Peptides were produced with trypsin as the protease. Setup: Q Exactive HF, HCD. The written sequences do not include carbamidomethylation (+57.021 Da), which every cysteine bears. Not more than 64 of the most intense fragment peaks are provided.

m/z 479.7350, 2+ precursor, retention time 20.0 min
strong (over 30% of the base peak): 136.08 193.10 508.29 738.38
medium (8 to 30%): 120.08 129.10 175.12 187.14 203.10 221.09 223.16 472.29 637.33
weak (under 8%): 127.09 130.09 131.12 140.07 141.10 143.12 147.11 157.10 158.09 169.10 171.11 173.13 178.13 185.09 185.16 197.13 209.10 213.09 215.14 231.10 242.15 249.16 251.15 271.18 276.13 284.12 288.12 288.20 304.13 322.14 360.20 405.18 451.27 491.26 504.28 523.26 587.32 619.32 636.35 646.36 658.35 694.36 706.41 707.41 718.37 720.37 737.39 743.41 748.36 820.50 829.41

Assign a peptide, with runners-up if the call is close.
{"GYTEGYLR": "very strong"}

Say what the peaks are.
imm. Y at 136.08, a2 at 193.10, y4 at 508.29, y6 at 738.38, y1 at 175.12, y5 at 637.33, b2 at 221.09, int(TE-CO) at 203.10, b3-H2O at 304.13, y2-NH3 at 271.18, y5-H2O at 619.32, y2 at 288.20, int(TE) at 231.10, y1-NH3 at 158.09, int(TE-H2O) at 213.09, b3 at 322.14, y3 at 451.27, int(TEG) at 288.12, y6-H2O at 720.37, y4-NH3 at 491.26
Probable second peptide in the scan: GYTLYGQR (2+), giving y3 at 360.20, y4 at 523.26, y5 at 636.35, y6 at 737.39